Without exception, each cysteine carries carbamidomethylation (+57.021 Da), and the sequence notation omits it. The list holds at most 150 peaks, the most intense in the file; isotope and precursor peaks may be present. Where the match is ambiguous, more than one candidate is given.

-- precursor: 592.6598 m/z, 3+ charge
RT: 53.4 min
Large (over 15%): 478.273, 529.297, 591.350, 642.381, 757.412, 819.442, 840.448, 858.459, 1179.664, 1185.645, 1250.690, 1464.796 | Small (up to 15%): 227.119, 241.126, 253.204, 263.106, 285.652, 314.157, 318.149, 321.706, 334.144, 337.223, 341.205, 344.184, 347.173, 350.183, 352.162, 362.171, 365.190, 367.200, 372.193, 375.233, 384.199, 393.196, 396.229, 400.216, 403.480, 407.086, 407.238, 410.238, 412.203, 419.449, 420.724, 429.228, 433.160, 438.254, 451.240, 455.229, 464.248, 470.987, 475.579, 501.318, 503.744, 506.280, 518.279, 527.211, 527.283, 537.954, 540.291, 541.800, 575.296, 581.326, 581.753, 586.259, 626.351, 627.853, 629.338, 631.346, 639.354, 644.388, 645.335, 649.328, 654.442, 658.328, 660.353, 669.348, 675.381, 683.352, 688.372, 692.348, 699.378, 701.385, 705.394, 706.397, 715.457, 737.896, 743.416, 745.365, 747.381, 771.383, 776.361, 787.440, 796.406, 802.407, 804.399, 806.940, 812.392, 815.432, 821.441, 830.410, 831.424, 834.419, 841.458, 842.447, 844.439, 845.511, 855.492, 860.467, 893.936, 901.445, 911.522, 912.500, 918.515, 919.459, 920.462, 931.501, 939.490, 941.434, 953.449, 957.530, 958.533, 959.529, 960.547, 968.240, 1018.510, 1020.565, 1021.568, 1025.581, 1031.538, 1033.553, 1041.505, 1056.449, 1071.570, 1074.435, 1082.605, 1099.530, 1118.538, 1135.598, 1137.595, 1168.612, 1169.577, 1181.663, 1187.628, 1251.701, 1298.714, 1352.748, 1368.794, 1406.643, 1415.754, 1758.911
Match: KGETLIDTVNNILSMK
How sure: near certain
Alternatives: none
Modified residues: none | Chemical formula: C76H134N20O26S | Monoisotopic mass: 1774.9499 Da | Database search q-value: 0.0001 | Source protein: Aspartate carbamoyltransferase catalytic subunit (pyrB, A5FB79) | Residues: 87-102 | Protein's organism: Flavobacterium johnsoniae | Measured neutral mass: 1774.958 Da | Order taken from the database: K1-L5, N11-I12, S14-M15
What each peak is:
y7	819.442
b8	858.459
b7	757.412
b5	529.297
b8-H2O	840.448
b6	642.381
y4	478.273
y7-NH3	802.407
y6	705.394
b10	1071.570
y6 M+1	706.397
b12	1298.714
y3	365.190
b9	957.530
y6-NH3	688.372
y8-NH3++	451.240
b9 M+2	959.529
b9 M+1	958.533
b8-H2O M+1	841.458
b10-H2O++	527.283
y8	918.515
b8-H2O++	420.724
y3-H2O	347.173
int ETL	344.184
b15++	815.432

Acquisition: The sample derives from Flavobacterium johnsoniae. The sample was digested using trypsin. Instrument | timsTOF Pro.